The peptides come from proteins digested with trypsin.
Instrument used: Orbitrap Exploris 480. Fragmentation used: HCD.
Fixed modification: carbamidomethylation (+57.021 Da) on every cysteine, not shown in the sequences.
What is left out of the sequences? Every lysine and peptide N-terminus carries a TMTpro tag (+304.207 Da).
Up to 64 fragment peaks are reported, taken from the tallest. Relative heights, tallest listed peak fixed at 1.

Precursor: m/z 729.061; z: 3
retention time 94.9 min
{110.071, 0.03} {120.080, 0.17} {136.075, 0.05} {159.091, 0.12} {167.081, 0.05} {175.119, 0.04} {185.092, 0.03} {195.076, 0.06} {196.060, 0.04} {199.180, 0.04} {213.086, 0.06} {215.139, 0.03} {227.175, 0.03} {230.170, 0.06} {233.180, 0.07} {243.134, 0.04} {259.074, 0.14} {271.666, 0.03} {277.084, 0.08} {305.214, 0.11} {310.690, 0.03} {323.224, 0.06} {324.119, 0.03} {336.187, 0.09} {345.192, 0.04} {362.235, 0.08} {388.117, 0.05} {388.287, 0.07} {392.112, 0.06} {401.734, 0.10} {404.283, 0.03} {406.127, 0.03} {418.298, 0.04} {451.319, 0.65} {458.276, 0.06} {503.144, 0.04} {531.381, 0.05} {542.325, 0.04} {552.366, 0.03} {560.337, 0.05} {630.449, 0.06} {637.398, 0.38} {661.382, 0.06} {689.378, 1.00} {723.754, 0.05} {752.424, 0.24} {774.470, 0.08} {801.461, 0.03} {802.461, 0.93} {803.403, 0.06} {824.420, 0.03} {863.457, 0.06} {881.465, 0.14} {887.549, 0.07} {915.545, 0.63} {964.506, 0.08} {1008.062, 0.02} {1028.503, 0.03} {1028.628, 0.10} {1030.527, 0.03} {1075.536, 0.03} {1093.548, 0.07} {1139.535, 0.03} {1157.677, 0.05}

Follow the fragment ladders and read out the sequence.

The precursor sits at m/z 729.061 with charge 3+, so the neutral mass is 2184.161 Da.

y ions, from the C-terminus, starting at water plus a proton (19.018):
y1 451.319: +432.301 = K(+304.21)
y2 637.398: +186.079 = W
y3 752.424: +115.026 = D
y4 881.465: +129.041 = E
y5 1028.503: +147.038 = M(+15.99)
The whole peptide (MH+) lies 1156.67 above the last y ion, matching a gap of unknown composition

b series, read from the N-terminus, starting from a proton (1.007):
b1 362.235: +361.228 = G with the terminal +304.21
b3 560.337: +198.102 = a gap that could be P + T
b4 689.378: +129.041 = E
b5 802.461: +113.083 = L/I
b6 915.545: +113.084 = L/I
b7 1028.628: +113.083 = L/I
b8 1157.677: +129.049 = E

What the steps support is G[198.102 Da]ELLLEM[+15.9949]EDWK; they leave the rest open. L = Leu or Ile.

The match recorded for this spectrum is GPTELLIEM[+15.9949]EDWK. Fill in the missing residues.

198.102: PT, 198.100 by calculation
Total: 2184.163 Da calculated, 2184.161 Da from the precursor.

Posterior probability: 0.99
Peak assignments: immonium W 159.091 | LL-CO internal 199.180 | EL-CO internal 215.139 | LL internal 227.175 | EL internal 243.134 | EM[+15.9949]-H2O internal 259.074 | EM[+15.9949] internal 277.084 | intact tag 305.214 | y2-NH3(2+) 310.690 | b1 362.235 | EM[+15.9949]E-H2O internal 388.117 | M[+15.9949]ED internal 392.112 | EM[+15.9949]E internal 406.127 | y1 451.319 | b3-H2O 542.325 | b3 560.337 | y2 637.398 | a4 661.382 | b4 689.378 | y3 752.424 | a5 774.470 | b5 802.461 | y4-H2O 863.457 | y4 881.465 | a6 887.549 | b6 915.545 | y5-CH4SO 964.506 | y5 1028.503 | b7 1028.628 | y6-CH4SO 1093.548 | y6-H2O 1139.535 | b8 1157.677